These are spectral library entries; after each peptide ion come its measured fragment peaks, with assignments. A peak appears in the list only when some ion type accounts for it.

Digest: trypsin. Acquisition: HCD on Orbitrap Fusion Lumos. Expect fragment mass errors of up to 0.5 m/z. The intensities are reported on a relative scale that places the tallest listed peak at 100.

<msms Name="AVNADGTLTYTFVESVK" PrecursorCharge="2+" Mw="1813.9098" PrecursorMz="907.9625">
<peak_mz>1530.83 1460.81 1459.81 1344.80 1287.79 1187.75 1186.74 1074.64 1073.65 973.54 972.62 810.50 809.53 708.47 690.44 562.33 561.40 462.29 333.33 285.23 171.14</peak_mz>
<i>25.0 48.9 65.3 55.8 23.6 42.4 64.0 66.1 100.0 30.0 65.0 27.0 45.8 30.5 23.6 24.3 53.5 51.4 26.9 64.5 27.7</i>
<ion>"y_14" "y_13 M+1" "y_13" "y_12" "y_11" "y_10 M+1" "y_10" "y_9 M+1" "y_9" "y_8 M+1" "y_8" "y_7 M+1" "y_7" "y_6" "y_6-H2O" "y_5 M+1" "y_5" "y_4" "y_3" "b_3" "b_2"</ion>
</msms>
Conf.: confident

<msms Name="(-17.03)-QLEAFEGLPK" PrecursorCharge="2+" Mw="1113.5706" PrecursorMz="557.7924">
<peak_mz>872.46 762.44 761.45 758.44 691.39 690.51 544.35 543.36 426.28 425.23 414.33 357.32 354.18 326.19 244.15 225.21 197.14</peak_mz>
<i>13.2 20.2 40.1 16.5 20.0 77.8 18.2 40.4 22.4 58.2 32.2 12.8 72.1 18.3 100.0 31.5 33.1</i>
<ion>"y_8-H2O" "y_7 M+1" "y_7" "b_7" "y_6 M+1" "y_6" "y_5 M+1" "y_5" "b_4 M+1" "b_4" "y_4" "y_3" "b_3" "a_3" "y_2" "b_2" "a_2"</ion>
</msms>
Conf.: confident

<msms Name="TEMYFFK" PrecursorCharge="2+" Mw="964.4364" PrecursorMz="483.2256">
<peak_mz>864.43 846.40 735.43 604.32 525.30 474.37 441.23 362.29 294.26 231.13 203.12</peak_mz>
<i>24.3 15.8 100.0 37.0 12.4 28.6 44.8 9.9 64.5 44.9 93.2</i>
<ion>"y_6" "y_6-H2O" "y_5" "y_4" "b_4" "parent-H2O 2+" "y_3" "b_3" "y_2" "b_2" "a_2"</ion>
</msms>
Conf.: confident

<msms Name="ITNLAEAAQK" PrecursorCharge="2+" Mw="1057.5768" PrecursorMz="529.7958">
<peak_mz>946.56 945.60 845.46 844.52 827.54 731.46 730.48 618.35 617.42 547.32 546.33 417.36 414.37 400.32 346.30 329.30 311.31 275.23 258.25 215.26 197.25 187.26</peak_mz>
<i>31.3 60.1 50.5 99.8 10.7 17.4 39.0 32.4 100.0 9.8 34.6 26.0 9.4 8.9 15.5 26.5 22.5 10.1 8.5 28.3 8.1 44.1</i>
<ion>"y_9 M+1" "y_9" "y_8 M+1" "y_8" "y_8-NH3" "y_7 M+1" "y_7" "y_6 M+1" "y_6" "y_5 M+1" "y_5" "y_4" "a_4" "y_4-NH3" "y_3" "b_3" "b_3-H2O" "y_2" "y_2-NH3" "b_2" "b_2-H2O" "a_2"</ion>
</msms>
Conf.: confident